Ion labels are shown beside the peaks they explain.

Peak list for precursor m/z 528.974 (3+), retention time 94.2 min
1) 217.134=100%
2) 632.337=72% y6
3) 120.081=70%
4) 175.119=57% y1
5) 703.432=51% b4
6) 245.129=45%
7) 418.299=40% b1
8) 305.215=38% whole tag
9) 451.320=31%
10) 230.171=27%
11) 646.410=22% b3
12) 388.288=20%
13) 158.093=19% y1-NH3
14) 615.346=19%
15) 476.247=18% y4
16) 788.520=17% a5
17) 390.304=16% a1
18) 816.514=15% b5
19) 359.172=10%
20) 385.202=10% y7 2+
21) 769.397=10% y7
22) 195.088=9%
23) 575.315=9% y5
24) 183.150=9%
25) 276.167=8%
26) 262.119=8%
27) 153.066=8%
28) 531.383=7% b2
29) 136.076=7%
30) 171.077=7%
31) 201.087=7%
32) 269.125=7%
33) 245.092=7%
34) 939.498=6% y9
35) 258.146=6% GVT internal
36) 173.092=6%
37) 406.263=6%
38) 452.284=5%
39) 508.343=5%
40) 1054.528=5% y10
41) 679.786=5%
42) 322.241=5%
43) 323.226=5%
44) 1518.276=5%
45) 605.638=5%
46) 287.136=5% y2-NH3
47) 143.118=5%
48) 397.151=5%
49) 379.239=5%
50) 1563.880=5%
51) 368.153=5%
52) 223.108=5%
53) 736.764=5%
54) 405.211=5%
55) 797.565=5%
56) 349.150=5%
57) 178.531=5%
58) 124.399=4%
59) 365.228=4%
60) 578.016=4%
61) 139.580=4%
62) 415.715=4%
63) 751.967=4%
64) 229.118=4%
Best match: (+304.21)-LLDGIHGVTAER
Chance of being right: 99%
PTMs: a TMTpro tag on the N-terminus; Share of listed intensity explained: 44%; Backbone bonds with an ion: 9 of 11; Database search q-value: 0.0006; Protein match: Serine/threonine-protein kinase (Ulk1, D3ZMG0); Residues: 974-985; Taxon: Rattus norvegicus; Observed mass: 1583.900 Da; Residues whose order the peaks leave open: T9-E11

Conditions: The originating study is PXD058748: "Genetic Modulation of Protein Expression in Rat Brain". Organism(s): Rattus norvegicus. Sample details: material: whole brain. The sample was digested using trypsin. Measured on Orbitrap Fusion (HCD).